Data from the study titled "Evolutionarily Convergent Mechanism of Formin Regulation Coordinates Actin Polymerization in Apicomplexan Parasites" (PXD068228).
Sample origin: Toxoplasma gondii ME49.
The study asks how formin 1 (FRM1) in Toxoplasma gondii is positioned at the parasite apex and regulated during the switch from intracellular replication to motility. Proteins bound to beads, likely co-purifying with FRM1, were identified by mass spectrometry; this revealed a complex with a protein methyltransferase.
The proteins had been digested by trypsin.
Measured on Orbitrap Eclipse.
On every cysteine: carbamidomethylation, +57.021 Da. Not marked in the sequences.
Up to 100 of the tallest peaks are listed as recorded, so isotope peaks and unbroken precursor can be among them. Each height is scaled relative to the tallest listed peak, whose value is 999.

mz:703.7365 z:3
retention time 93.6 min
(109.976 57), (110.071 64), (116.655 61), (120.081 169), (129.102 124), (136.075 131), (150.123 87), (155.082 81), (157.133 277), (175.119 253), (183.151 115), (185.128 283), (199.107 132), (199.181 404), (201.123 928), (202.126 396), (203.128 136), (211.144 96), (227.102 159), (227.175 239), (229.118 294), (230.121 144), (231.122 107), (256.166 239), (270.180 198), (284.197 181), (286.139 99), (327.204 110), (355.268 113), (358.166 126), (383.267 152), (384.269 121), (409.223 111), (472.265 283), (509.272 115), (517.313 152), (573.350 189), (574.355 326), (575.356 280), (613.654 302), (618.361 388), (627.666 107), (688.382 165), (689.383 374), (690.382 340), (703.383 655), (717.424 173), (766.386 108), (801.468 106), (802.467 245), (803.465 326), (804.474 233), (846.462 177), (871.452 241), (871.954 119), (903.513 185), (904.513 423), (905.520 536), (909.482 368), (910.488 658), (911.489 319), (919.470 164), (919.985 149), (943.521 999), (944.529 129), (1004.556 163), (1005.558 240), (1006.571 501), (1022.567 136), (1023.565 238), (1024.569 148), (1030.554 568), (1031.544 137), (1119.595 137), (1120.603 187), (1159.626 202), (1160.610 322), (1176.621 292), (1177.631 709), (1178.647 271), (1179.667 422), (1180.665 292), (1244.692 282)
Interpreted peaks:
| m/z | ion |
|---|---|
| 157.13 | a2 |
| 175.12 | y1 |
| 185.13 | b2 |
| 256.17 | b3 |
| 327.20 | b4 |
| 472.27 | y9(2+) |
| 517.31 | y5 |
| 618.36 | y6 |
| 717.42 | y7 |
| 846.46 | y8 |
| 943.52 | y9 |
| 944.53 | y9 M+1 |
| 1030.55 | y10 |
| 1244.69 | y12 |
Shortlist: {"ALAAINPTITISPEVTAGLTR": "almost certain, 99%"}
Elemental formula: C93H161N25O30 | Monoisotopic mass: 2108.1841 Da | Explained intensity: 21% | Backbone bonds with an ion: 11 of 20 | Residues the ladder does not order: A1-L2, I5-I9, T10-I11, A17-T20